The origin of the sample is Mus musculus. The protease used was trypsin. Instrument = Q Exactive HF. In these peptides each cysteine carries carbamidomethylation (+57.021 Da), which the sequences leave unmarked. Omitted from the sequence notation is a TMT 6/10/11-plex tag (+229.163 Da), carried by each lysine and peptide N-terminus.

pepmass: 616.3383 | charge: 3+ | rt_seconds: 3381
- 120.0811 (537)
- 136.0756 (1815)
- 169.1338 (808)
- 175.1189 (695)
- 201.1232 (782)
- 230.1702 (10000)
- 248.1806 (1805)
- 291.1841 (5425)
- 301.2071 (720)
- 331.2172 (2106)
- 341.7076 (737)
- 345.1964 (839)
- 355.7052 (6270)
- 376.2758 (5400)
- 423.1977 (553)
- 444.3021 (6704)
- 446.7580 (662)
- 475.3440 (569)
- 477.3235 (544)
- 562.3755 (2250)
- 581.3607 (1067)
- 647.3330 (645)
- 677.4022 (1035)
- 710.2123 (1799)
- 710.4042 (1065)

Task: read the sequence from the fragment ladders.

From precursor m/z 616.3383 and charge 3+, the neutral mass comes to 1845.993 Da.

y ladder as read from the C-terminus, with water plus a proton (19.018) as the base:
y1 376.2758: +357.2580 = K(+229.16)
y2 475.3440: +99.0682 = V
y3 562.3755: +87.0315 = S
y4 677.4022: +115.0267 = D
Taking the last y ion from MH+ leaves 1169.60 = a gap, not read here

Start at 1.007 (a proton) and follow the b series from the N-terminus:
b1 331.2172: +330.2099 = T with the terminal +229.16
b2 444.3021: +113.0849 = L/I
b3 581.3607: +137.0586 = H
b4 710.4042: +129.0435 = E

From b 710.4042, y 677.4022 and the neutral mass: 460.20 = a gap, not read here

That gives TLHE[gap 460.20]DSVK; these steps do not settle the rest. L is written for L/I.

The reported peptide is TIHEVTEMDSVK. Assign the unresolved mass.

VTEM accounts for the 460.20 gap (calc. 460.199).
Total: 1845.991 Da calculated, 1845.993 Da from the precursor.

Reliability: firm, 99%
What each peak is:
201.12  VT internal
230.17  tag ion
291.18  b3^2
331.22  b1
355.71  b4^2
376.28  y1
444.30  b2
446.76  b6-H2O^2
475.34  y2
562.38  y3
581.36  b3
677.40  y4
710.40  b4